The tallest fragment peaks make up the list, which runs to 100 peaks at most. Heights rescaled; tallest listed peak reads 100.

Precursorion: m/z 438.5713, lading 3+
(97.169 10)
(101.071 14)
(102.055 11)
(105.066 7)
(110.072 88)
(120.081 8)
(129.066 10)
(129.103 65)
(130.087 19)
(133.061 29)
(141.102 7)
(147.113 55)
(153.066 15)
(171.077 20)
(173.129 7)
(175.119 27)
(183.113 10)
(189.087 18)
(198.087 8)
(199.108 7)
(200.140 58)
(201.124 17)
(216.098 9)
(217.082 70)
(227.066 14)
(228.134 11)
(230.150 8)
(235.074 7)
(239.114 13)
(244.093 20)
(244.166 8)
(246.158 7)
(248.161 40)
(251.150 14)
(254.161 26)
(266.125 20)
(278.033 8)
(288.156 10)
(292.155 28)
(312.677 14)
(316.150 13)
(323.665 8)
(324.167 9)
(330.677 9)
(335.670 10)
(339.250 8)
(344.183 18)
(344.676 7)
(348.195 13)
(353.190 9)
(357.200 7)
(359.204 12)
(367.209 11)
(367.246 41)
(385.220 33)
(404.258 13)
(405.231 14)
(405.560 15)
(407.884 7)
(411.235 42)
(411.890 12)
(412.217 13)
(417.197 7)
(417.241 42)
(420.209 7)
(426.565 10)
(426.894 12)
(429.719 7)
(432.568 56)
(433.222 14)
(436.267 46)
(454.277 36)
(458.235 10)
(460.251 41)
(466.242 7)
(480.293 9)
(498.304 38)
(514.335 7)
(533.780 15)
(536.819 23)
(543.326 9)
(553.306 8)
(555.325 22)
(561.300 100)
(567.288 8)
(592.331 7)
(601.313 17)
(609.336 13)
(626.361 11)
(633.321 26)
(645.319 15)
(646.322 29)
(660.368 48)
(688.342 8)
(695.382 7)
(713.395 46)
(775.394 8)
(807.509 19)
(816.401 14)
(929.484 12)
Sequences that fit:
  RPISM[+15.9949]SQIHTK (99%)
Modified residues: oxidation on M5
Calculated mass: 1312.6922 Da
Precursor error: -0.1 ppm
Explained intensity: 44%
Cleavages seen: 9 of 10
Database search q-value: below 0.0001
Peak identities: [(101.07, "imm Q"), (110.07, "imm H"), (129.10, "y1-H2O"), (130.09, "y1-NH3"), (147.11, "y1"), (175.12, "b3-H2O++"), (230.15, "y2-H2O"), (248.16, "y2"), (254.16, "b2"), (292.16, "b5-H2O++"), (335.67, "b6-H2O++"), (339.25, "a3"), (344.68, "b6++"), (348.20, "y6-H2O++"), (357.20, "y6++"), (367.21, "y3-H2O"), (367.25, "b3"), (385.22, "y3"), (417.24, "prec-CH4SO+++"), (432.57, "prec-H2O+++"), (436.27, "b4-H2O"), (454.28, "b4"), (466.24, "SQIH internal"), (480.29, "y4-H2O"), (498.30, "y4"), (533.78, "b9++"), (601.31, "b5"), (609.34, "y5-NH3"), (626.36, "y5"), (688.34, "b6"), (695.38, "y6-H2O"), (713.40, "y6"), (816.40, "b7"), (929.48, "b8")]

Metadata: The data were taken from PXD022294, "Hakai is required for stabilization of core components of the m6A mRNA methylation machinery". Source species: Drosophila melanogaster. S2R+ cells depleted by dsRNA over 6 days, MG132 for 6 h before RIPA lysis; SILAC heavy/light lysates mixed 1:1, in-gel trypsin digestion, C18 StageTips; LC-MS/MS on Q Exactive Plus, MaxQuant quantification. Sample conditions: strain: S2R+; material: cells; genotype: control knockdown (lacZ dsRNA). For digestion, trypsin was used. Fragmentation was carried out by HCD, with Q Exactive Plus as the instrument.